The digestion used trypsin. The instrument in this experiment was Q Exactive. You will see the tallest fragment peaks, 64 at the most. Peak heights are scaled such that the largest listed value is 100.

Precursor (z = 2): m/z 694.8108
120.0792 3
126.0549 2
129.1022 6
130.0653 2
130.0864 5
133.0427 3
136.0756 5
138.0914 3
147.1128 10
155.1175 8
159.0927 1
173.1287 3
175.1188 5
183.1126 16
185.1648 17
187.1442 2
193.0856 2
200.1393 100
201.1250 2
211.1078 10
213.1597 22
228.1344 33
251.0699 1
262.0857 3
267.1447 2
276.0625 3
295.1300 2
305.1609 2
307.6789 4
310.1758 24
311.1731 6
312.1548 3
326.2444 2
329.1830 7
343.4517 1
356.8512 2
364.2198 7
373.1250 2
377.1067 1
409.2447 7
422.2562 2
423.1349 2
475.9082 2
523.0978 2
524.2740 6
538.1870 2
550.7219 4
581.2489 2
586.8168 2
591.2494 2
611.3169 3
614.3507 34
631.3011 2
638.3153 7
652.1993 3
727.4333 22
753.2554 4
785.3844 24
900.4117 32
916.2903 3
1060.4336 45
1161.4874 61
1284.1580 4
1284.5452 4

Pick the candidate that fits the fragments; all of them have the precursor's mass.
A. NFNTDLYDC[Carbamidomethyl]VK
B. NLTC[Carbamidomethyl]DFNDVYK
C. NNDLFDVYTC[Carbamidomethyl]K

Choose B, NLTC[Carbamidomethyl]DFNDVYK. Matching the b and y ions to the spectrum gives 1 for A, 12 for B and 1 for C.

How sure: confident
Identified fragments: {"immonium F": 120.0792, "y1-H2O": 129.1022, "y1-NH3": 130.0864, "immonium C(cam)": 133.0427, "immonium Y": 136.0756, "y1": 147.1128, "a2": 200.1393, "b2-NH3": 211.1078, "b2": 228.1344, "internal TC[Carbamidomethyl]": 262.0857, "internal C[Carbamidomethyl]D": 276.0625, "y2": 310.1758, "b3-H2O": 311.1731, "b3-NH3": 312.1548, "b3": 329.1830, "y3": 409.2447, "internal C[Carbamidomethyl]DF": 423.1349, "y4": 524.2740, "y9++": 581.2489, "y5": 638.3153, "y6": 785.3844, "y7": 900.4117, "y8": 1060.4336, "y9": 1161.4874}